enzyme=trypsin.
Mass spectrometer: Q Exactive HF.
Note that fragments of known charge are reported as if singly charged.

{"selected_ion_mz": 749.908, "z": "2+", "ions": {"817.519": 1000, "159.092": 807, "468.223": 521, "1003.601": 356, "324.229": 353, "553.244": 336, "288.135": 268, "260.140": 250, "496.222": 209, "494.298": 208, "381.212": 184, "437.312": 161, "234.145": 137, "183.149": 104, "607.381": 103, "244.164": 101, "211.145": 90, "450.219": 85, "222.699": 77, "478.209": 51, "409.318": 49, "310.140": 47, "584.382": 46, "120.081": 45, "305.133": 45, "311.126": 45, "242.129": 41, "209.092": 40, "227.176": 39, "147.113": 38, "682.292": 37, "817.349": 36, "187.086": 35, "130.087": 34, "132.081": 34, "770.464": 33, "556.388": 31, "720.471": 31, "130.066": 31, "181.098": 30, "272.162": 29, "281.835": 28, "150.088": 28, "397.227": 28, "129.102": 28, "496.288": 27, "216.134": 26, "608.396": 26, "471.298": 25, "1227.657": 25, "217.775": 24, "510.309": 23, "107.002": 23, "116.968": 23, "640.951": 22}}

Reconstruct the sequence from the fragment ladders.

The precursor ion (m/z 749.908, charge 2+) has a neutral mass of 1497.801 Da.

Here is the y series, read from the C-terminus and starting from water plus a proton (19.018):
y1 147.113: +128.095 = K
y2 234.145: +87.032 = S
y3 381.212: +147.067 = F
y4 494.298: +113.086 = L/I
y5 607.381: +113.083 = L/I
y6 720.471: +113.090 = L/I
y7 817.519: +97.048 = P
y8 1003.601: +186.082 = W
What remains between the final y ion and the whole peptide (MH+)? 495.21 = unidentified residues

We read the b series from the N-terminus, starting from a proton (1.007):
b2 209.092: +208.085 = possibly A + H
b3 310.140: +101.048 = T
b4 496.222: +186.082 = W
b5 682.292: +186.070 = W

Reading, N- to C-terminus: [208.085 Da]TWWPLLLFSK (unresolved stretches are given as masses). Leu and Ile weigh the same, so both are written L.

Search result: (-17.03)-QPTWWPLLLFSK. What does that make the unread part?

208.085 Da is (-17.03)-QP, whose residues add up to 208.085.
Whole peptide: calculated 1497.802 Da, measured 1497.801.

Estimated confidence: near certain
Ions assigned: [(120.081, "imm(F)"), (129.102, "y1-H2O"), (130.087, "y1-NH3"), (147.113, "y1"), (159.092, "imm(W)"), (181.098, "a2"), (183.149, "internal PL-CO"), (209.092, "b2"), (211.145, "internal PL"), (216.134, "y2-H2O"), (227.176, "internal LL"), (234.145, "y2"), (260.140, "internal TW-CO"), (288.135, "internal TW"), (310.140, "b3"), (324.229, "internal PLL"), (381.212, "y3"), (397.227, "internal WPL"), (437.312, "internal PLLL"), (468.223, "a4"), (478.209, "b4-H2O"), (494.298, "y4"), (496.222, "b4"), (510.309, "internal WPLL"), (584.382, "internal PLLLF"), (607.381, "y5"), (682.292, "b5"), (720.471, "y6"), (817.519, "y7"), (1003.601, "y8")]